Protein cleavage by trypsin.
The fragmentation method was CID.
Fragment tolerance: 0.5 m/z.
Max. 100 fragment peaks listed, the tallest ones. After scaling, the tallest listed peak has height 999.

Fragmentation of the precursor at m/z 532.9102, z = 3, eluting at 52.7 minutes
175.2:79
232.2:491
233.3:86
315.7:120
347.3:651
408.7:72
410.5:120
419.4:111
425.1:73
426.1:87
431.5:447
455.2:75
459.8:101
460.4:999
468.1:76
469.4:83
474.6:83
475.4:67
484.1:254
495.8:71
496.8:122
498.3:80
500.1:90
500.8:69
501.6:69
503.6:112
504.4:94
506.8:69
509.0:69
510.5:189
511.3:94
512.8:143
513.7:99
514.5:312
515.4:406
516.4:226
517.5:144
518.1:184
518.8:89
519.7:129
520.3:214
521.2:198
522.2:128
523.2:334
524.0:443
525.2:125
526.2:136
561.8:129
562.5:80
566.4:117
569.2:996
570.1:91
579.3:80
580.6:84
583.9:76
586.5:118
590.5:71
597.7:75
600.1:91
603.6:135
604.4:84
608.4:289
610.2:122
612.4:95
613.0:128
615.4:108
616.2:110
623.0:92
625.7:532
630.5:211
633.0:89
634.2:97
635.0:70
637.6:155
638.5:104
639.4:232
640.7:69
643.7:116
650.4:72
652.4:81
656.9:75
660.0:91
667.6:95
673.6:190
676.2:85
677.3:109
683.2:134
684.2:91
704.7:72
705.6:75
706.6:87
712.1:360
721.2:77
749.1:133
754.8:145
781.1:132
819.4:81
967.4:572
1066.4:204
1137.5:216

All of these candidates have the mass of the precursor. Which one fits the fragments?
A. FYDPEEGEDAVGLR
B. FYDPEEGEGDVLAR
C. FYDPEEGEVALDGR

C - FYDPEEGEVALDGR.

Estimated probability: 99%
Ion assignments: 175.2 y1 | 232.2 y2 | 347.3 y3 | 460.4 y4 | 630.5 y6 | 408.7 y8²⁺ | 586.5 y11²⁺ | 426.1 b3 | 523.2 b4 | 652.4 b5 | 967.4 b8 | 1066.4 b9 | 1137.5 b10 | 569.2 b10²⁺ | 625.7 b11²⁺ | 712.1 b13²⁺ | 612.4 y6-H2O